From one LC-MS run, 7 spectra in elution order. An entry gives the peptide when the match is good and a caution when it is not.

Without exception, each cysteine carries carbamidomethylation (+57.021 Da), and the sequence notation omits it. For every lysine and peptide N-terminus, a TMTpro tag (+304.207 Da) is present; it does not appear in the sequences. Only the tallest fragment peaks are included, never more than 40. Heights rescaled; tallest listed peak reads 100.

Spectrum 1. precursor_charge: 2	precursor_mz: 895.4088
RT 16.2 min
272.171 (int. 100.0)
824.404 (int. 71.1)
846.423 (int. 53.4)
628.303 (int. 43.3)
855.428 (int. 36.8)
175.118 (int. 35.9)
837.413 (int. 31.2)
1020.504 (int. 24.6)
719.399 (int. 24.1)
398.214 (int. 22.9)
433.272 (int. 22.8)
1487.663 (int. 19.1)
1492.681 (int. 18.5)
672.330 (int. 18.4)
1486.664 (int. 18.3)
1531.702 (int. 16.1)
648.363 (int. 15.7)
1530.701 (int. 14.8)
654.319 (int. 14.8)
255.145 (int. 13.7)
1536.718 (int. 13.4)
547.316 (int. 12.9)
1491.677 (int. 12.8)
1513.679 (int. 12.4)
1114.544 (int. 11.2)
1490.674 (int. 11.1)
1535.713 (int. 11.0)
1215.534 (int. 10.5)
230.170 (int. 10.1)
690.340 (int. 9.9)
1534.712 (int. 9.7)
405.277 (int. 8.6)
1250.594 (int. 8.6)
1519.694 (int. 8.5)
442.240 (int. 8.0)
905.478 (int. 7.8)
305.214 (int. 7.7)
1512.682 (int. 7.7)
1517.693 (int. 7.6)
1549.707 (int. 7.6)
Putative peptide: QNTAWDTETS[+79.9663]PR [probable, 95%]
Fragment ions: y2 = 272.171, precursor-H3PO4(2+) = 846.423, y1 = 175.118, b6 = 1020.504, b4 = 719.399, b1 = 433.272, y6-H3PO4 = 672.330, b3 = 648.363, y2-NH3 = 255.145, b2 = 547.316, a1 = 405.277, b8 = 1250.594, y4-H3PO4 = 442.240, b5 = 905.478, intact tag = 305.214

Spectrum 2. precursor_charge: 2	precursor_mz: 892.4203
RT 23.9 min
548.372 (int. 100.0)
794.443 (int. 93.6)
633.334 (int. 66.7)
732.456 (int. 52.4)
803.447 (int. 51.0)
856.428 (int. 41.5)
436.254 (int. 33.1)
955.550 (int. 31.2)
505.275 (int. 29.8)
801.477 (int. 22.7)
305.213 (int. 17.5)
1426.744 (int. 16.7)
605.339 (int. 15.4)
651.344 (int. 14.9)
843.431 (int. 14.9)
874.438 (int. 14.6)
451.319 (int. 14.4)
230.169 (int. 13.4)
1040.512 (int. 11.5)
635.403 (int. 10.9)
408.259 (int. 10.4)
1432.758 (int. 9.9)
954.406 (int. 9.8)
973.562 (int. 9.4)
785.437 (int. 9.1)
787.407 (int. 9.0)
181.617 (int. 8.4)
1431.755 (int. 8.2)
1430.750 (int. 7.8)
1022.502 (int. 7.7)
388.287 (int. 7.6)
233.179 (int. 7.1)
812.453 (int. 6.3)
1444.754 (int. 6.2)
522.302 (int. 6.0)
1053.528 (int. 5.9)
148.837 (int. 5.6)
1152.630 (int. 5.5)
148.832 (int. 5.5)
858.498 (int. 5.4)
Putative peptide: MS[+79.9663]QPGS[+79.9663]PSPK [confident, 98%]
Fragment ions: y2 = 548.372, b3-H3PO4 = 633.334, y4 = 732.456, b1 = 436.254, y7-H3PO4 = 955.550, b2-H3PO4 = 505.275, y5-H3PO4 = 801.477, intact tag = 305.213, precursor-H3PO4(2+) = 843.431, y1 = 451.319, y3 = 635.403, a1 = 408.259, b6-H3PO4 = 954.406, b5-H3PO4 = 787.407, y7 = 1053.528, y6-H3PO4 = 858.498

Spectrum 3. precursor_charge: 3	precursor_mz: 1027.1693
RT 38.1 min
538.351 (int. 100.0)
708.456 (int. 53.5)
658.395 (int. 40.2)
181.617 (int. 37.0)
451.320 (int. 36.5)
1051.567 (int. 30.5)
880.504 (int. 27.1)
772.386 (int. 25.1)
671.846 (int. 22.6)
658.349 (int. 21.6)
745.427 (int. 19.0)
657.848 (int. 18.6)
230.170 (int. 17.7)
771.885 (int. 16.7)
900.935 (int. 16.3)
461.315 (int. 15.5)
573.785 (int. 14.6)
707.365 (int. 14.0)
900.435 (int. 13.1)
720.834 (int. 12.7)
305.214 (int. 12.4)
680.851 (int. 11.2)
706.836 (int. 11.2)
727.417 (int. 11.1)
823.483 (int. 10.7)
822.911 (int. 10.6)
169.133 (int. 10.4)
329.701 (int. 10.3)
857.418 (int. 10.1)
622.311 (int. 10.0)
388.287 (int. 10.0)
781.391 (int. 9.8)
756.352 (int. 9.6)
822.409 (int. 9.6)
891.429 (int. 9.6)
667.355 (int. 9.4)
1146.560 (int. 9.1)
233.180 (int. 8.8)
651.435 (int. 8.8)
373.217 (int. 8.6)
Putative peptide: RQS[+79.9663]SPSCGPVAETSSIGNGDGISK [likely, 80%] or RQSS[+79.9663]PSCGPVAETSSIGNGDGISK [unlikely, 15%]
These differ only in where the modification sits.
Fragment ions under the best match: y2 = 538.351, y4 = 708.456, b3-H3PO4 = 658.395, y1 = 451.320, y8 = 1051.567, y6 = 880.504, b12-H3PO4(2+) 13C = 772.386, b10-H3PO4(2+) = 671.846, b4-H3PO4 = 745.427, b12-H3PO4(2+) = 771.885, b1 = 461.315, b8-H3PO4(2+) = 573.785, b11-H3PO4(2+) = 707.365, b10(2+) = 720.834, intact tag = 305.214, y5 = 823.483, b13-H3PO4(2+) 13C = 822.911, b3-H3PO4(2+) = 329.701, b9-H3PO4(2+) = 622.311, b11(2+) = 756.352, b13-H3PO4(2+) = 822.409, b8-H3PO4 = 1146.560, y3 = 651.435, b4-H3PO4(2+) = 373.217

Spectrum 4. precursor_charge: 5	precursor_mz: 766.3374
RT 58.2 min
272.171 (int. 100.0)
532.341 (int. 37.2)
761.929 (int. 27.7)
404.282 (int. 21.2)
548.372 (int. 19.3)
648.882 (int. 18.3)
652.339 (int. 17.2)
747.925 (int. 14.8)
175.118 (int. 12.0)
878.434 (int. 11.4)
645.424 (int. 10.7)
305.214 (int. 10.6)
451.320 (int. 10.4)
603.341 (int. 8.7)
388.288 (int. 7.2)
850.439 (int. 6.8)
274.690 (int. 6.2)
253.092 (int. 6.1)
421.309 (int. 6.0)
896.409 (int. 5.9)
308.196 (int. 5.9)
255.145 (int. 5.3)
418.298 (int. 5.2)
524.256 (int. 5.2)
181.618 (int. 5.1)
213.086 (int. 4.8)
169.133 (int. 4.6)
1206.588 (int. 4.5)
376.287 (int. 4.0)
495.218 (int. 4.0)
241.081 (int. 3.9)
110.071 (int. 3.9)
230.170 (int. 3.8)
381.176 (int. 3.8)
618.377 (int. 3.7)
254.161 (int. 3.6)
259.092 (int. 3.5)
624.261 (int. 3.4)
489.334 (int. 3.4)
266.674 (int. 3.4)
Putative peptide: VQIPVSRPDPEPVSDNEEDS[+79.9663]Y[+79.9663]DEEIHDPR [unlikely, 30%] or VQIPVSRPDPEPVS[+79.9663]DNEEDS[+79.9663]YDEEIHDPR [unlikely, 30%] or VQIPVSRPDPEPVS[+79.9663]DNEEDSY[+79.9663]DEEIHDPR [unlikely, 25%]
These differ only in where the modification sits.
Fragment ions under the best match: y2 = 272.171, b2 = 532.341, b11(2+) = 761.929, b1 = 404.282, b9(2+) = 648.882, int(PVSRPD) = 652.339, y1 = 175.118, b3 = 645.424, intact tag = 305.214, int(HD) = 253.092, y2-NH3 = 255.145, y4 = 524.256, int(PD) = 213.086, a1 = 376.287, int(EIHD) = 495.218, int(EE-H2O) = 241.081, immonium H = 110.071, y2-H2O = 254.161, int(EE) = 259.092

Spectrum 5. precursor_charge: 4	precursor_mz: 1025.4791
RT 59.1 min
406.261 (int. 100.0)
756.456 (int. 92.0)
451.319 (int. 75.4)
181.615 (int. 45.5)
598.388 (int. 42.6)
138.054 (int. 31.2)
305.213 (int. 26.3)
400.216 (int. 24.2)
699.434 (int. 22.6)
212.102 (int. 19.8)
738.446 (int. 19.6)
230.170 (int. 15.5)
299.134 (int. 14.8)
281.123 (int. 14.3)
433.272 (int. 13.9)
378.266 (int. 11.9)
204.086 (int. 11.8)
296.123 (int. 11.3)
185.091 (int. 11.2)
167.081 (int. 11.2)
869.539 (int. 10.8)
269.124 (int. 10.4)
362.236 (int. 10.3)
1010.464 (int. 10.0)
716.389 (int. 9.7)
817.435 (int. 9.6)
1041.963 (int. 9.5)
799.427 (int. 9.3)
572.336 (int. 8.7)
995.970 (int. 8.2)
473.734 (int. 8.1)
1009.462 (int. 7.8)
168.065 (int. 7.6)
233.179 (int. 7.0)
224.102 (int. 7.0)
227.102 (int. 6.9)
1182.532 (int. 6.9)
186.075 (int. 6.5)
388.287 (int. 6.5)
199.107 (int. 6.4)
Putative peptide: TPS[+79.9663]SGTM[+15.9949]SSADDLDEREPPSPSETGPNSLGTFK [possible, 40%] or TPSS[+79.9663]GTM[+15.9949]SSADDLDEREPPSPSETGPNSLGTFK [unlikely, 20%] or TPSSGTM[+15.9949]SSADDLDEREPPS[+79.9663]PSETGPNSLGTFK [unlikely, 10%] or TPSSGT[+79.9663]M[+15.9949]SSADDLDEREPPSPSETGPNSLGTFK [unlikely, 5%]
These differ only in where the modification sits.
Fragment ions under the best match: b1 = 406.261, y4 = 756.456, y1 = 451.319, y2 = 598.388, intact tag = 305.213, y3 = 699.434, int(PN) = 212.102, y4-H2O = 738.446, int(PNS) = 299.134, int(PNS-H2O) = 281.123, a1 = 378.266, int(PS) = 185.091, int(PS-H2O) = 167.081, y5 = 869.539, int(GPN) = 269.124, b5-H3PO4 = 716.389, b6-H3PO4 = 817.435, b3-H3PO4 = 572.336, int(EP) = 227.102, int(EP-CO) = 199.107

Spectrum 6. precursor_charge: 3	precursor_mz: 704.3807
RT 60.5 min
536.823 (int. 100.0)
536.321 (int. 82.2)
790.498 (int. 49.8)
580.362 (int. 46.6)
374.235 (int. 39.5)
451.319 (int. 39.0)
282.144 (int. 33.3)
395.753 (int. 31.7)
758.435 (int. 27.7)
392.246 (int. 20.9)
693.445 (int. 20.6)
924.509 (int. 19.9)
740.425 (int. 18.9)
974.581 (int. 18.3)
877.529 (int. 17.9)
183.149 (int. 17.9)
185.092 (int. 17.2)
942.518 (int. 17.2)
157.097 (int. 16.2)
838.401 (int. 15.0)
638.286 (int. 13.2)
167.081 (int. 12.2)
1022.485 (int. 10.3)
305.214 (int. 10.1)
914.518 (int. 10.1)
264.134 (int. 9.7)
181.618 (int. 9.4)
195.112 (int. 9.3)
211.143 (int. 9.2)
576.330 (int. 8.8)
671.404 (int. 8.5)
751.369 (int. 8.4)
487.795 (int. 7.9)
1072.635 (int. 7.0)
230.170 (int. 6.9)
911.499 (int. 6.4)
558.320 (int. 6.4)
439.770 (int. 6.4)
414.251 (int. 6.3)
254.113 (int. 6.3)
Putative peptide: S[+79.9663]PSLSPSPPSPLEK [likely, 70%] or SPSLS[+79.9663]PSPPSPLEK [unlikely, 20%] or SPS[+79.9663]LSPSPPSPLEK [unlikely, 5%]
These differ only in where the modification sits.
Fragment ions under the best match: y7(2+) 13C = 536.823, y7(2+) = 536.321, y4 = 790.498, y2 = 580.362, y1 = 451.319, int(PSP) = 282.144, y4(2+) = 395.753, b5-H3PO4 = 758.435, y3 = 693.445, y6 = 974.581, y5 = 877.529, int(PL-CO) = 183.149, int(PS) = 185.092, b7-H3PO4 = 942.518, int(PS-CO) = 157.097, b5-H2O = 838.401, b3-H2O = 638.286, int(PS-H2O) = 167.081, b7-H2O = 1022.485, intact tag = 305.214, int(PSP-H2O) = 264.134, int(PP) = 195.112, int(PL) = 211.143, b4-H3PO4 = 671.404, b4-H2O = 751.369, y6(2+) = 487.795, b3-H3PO4 = 558.320

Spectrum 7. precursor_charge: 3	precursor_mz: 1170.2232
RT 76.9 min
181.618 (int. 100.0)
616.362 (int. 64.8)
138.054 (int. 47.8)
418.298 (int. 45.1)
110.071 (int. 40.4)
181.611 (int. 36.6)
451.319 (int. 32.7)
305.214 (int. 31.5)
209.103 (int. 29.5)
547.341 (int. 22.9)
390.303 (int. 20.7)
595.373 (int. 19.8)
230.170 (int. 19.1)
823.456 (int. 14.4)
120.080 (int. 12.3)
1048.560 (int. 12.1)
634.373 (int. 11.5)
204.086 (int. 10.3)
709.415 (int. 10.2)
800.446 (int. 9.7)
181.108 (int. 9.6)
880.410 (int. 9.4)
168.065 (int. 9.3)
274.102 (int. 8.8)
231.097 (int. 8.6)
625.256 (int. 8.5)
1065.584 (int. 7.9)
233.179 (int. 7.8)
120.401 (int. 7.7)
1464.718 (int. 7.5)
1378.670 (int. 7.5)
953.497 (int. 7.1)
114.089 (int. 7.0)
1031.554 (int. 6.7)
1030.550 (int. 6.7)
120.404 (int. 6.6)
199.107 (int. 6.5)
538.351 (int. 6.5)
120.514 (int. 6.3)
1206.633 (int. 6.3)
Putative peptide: LES[+79.9663]PSFTGTGDTEIAHATEDLENNGSK [likely, 70%] or LESPS[+79.9663]FTGTGDTEIAHATEDLENNGSK [unlikely, 20%] or LESPSFT[+79.9663]GTGDTEIAHATEDLENNGSK [unlikely, 5%]
These differ only in where the modification sits.
Fragment ions under the best match: b3-H3PO4 = 616.362, b1 = 418.298, immonium H = 110.071, y1 = 451.319, intact tag = 305.214, int(AH) = 209.103, b2 = 547.341, a1 = 390.303, y3 = 595.373, y5 = 823.456, immonium F = 120.080, b7-H3PO4 = 1048.560, y4 = 709.415, b5-H3PO4 = 800.446, int(AH-CO) = 181.108, b5-H2O = 880.410, int(TGD) = 274.102, int(TE) = 231.097, y7 = 1065.584, y11-NH3 = 1464.718, b11-H3PO4 = 1378.670, y2 = 538.351, b9-H3PO4 = 1206.633

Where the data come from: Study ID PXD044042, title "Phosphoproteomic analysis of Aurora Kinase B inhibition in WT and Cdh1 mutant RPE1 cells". The sample was obtained from Homo sapiens. The study asks how inhibition of Aurora kinase B with barasertib changes protein phosphorylation in wild-type and Cdh1 mutant RPE1 cells. Conditions were multiplexed with TMT16 labelling, and phosphopeptides were enriched and analysed; both runs hold the pooled labelled mix. Sample conditions: strain: RPE1; material: cells; tmt mix: wild type and Cdh1 mutant, barasertib and untreated. Enzyme used for proteolysis: trypsin. MS2 spectra: HCD, acquired on Orbitrap Eclipse.